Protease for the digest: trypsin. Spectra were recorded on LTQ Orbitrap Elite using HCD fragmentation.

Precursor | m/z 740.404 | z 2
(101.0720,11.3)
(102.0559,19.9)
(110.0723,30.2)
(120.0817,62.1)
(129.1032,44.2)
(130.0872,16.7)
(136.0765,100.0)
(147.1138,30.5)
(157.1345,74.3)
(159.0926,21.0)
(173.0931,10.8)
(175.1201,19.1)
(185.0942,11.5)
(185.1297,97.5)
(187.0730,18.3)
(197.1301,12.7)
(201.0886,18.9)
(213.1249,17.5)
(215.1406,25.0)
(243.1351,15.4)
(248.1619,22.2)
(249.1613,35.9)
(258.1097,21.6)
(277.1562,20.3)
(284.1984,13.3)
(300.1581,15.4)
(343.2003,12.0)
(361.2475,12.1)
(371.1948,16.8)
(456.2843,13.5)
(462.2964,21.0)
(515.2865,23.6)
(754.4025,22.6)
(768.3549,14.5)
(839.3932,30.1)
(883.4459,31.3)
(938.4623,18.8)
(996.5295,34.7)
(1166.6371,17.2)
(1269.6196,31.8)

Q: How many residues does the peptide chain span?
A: It has 13 residues.

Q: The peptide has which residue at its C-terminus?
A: K = lysine.

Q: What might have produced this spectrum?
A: {"LAEGLLEYETLTK": 0.99}

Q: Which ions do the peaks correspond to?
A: 102.0559 -> immonium E; 129.1032 -> y1-H2O; 130.0872 -> y1-NH3; 136.0765 -> immonium Y; 147.1138 -> y1; 157.1345 -> a2; 173.0931 -> internal-AE-CO; 185.1297 -> b2; 187.0730 -> internal-EG; 197.1301 -> internal-TL-H2O; 201.0886 -> internal-AE; 215.1406 -> internal-TL; 243.1351 -> internal-LE; 248.1619 -> y2; 258.1097 -> internal-AEG; 284.1984 -> internal-GLL; 300.1581 -> internal-EGL; 343.2003 -> a4; 361.2475 -> y3; 371.1948 -> b4; 462.2964 -> y4; 754.4025 -> y6; 883.4459 -> y7; 996.5295 -> y8; 1166.6371 -> y10

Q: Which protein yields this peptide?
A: I-AAA protease (YME1, A0A1D8PME0), residues 632 to 644.

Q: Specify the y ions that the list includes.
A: y1, y2, y3, y4, y6, y7, y8 and y10.

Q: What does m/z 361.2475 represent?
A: m/z 361.2475 = y3; the last 3 residues (LTK), charge 1+.